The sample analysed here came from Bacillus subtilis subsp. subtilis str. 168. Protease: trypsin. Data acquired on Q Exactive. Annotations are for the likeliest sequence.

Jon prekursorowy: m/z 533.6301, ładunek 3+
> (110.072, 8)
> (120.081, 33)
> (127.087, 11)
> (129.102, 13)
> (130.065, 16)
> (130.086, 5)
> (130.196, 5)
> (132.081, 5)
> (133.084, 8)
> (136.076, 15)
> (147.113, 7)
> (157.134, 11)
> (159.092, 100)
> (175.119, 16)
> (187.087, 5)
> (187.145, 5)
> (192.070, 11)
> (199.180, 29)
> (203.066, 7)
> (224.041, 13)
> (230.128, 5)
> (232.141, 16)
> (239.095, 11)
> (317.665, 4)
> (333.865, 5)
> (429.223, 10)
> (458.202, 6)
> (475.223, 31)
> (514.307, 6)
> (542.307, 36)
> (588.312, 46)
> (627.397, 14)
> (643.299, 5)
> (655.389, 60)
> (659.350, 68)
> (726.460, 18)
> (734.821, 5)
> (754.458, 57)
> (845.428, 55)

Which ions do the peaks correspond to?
{"imm W": 159.092, "y1": 175.119, "y2": 232.141, "b4": 429.223, "y4-NH3": 458.202, "y4": 475.223, "a5": 514.307, "b5": 542.307, "y5": 588.312, "a6": 627.397, "b6": 655.389, "y6": 659.350, "a7": 726.460, "b7": 754.458, "y7": 845.428}

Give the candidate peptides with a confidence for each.
RGQSLIVWAINEGR - 99%